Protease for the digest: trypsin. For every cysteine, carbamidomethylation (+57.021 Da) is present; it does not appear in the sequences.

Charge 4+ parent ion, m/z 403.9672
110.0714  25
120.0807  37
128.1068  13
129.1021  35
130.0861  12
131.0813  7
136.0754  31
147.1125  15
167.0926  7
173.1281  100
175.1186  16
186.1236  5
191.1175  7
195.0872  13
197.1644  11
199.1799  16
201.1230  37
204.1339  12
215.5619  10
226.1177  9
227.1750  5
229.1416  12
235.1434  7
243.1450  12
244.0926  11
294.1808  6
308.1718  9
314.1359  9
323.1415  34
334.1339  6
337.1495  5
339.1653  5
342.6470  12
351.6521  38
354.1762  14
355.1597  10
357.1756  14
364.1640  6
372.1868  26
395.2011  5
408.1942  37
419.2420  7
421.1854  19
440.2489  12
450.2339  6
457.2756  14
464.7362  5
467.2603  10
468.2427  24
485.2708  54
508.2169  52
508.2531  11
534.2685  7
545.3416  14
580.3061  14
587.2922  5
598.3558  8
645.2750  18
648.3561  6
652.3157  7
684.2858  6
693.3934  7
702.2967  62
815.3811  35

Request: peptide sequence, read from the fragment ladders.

The uncharged mass of the precursor at m/z 403.9672 (4+) is 1611.840 Da.

y series, reading in from the C-terminus, initial value water plus a proton (19.018):
y1 147.1125: +128.0947 = K
y2 204.1339: +57.0214 = G
y3 364.1640: +160.0301 = C(+57.02)
y4 421.1854: +57.0214 = G
y5 508.2169: +87.0315 = S
y6 645.2750: +137.0581 = H
y7 702.2967: +57.0217 = G
y8 815.3811: +113.0844 = L/I
From the final y ion to the full peptide (MH+): 797.47 = a gap (residues unknown)

b series, read from the N-terminus, starting from a proton (1.007):
b2 243.1450: +242.1377 = a gap that fits E + L/I, or K + N (order open)
b3 372.1868: +129.0418 = E
b4 485.2708: +113.0840 = L/I
b5 598.3558: +113.0850 = L/I

b 598.3558 plus y 815.3811 differs from the neutral mass plus two protons by 200.12 = a gap that fits L/I + S, or T + V (order open)

The steps fix {242.1377}ELL{200.12}LGHSGCGK, where a mass stands for residues that they leave open. Leu and Ile weigh the same, so both are written L.

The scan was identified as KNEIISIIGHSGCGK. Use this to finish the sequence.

242.1377 = KN (calculated 242.138)
200.12 = SI (calculated 200.116)
The peptide's calculated mass is 1611.840 Da.

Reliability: very high
What each peak is: immonium H = 110.0714, y1-H2O = 129.1021, y1-NH3 = 130.0861, y1 = 147.1125, int. GH-CO = 167.0926, int. IS-CO = 173.1281, y2-H2O = 186.1236, int. GH = 195.0872, int. II-CO = 199.1799, int. IS = 201.1230, y2 = 204.1339, b2-NH3 = 226.1177, int. II = 227.1750, b2 = 243.1450, int. NE = 244.0926, int. IGH = 308.1718, y6-H2O²⁺ = 314.1359, y6²⁺ = 323.1415, int. NEI-H2O = 339.1653, y7-H2O²⁺ = 342.6470, y7²⁺ = 351.6521, b3-H2O = 354.1762, b3-NH3 = 355.1597, int. NEI = 357.1756, y3 = 364.1640, b3 = 372.1868, int. IGHS = 395.2011, y8²⁺ = 408.1942, y4 = 421.1854, a4 = 457.2756, y9²⁺ = 464.7362, b4-H2O = 467.2603, b4-NH3 = 468.2427, b4 = 485.2708, y5 = 508.2169, y10²⁺ = 508.2531, b5 = 598.3558, y6 = 645.2750, y7-H2O = 684.2858, y7 = 702.2967, y8 = 815.3811